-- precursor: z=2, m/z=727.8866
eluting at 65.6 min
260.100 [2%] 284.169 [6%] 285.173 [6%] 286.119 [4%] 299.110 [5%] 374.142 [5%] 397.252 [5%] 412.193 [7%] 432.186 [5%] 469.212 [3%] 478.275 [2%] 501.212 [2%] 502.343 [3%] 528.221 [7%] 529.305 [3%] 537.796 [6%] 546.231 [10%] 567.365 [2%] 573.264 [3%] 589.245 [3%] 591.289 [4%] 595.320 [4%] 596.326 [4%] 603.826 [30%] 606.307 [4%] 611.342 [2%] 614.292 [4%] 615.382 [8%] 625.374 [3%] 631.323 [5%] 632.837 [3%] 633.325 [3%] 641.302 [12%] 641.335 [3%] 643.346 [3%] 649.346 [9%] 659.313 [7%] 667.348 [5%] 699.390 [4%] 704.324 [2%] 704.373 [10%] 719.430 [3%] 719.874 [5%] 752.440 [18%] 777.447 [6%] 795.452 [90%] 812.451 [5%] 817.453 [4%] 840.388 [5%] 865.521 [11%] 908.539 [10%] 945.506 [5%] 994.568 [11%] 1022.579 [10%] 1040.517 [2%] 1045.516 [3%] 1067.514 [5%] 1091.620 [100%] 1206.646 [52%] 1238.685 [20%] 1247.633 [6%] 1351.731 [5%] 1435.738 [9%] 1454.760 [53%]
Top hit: DTFPEIHNLLQK
ID confidence: 99%
Modifications: none
Formula: C66H103N17O20
Precursor mass error: +1.5 ppm
Matched intensity: 39%
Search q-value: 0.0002
Residues whose order the peaks leave open: D1-T2, N8-L9, L10-K12
Ion assignments:
478.28 → int. IHNL
537.80 → y9-NH3++
591.29 → int. PEIHN
615.38 → y5+
704.37 → int. PEIHNL
752.44 → y6+
840.39 → b7+
865.52 → y7+
994.57 → y8+
1067.51 → b9+
1091.62 → y9+
1238.69 → y10+
1454.76 → parent+

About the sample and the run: The digest was prepared with trypsin. These spectra were measured on timsTOF Pro.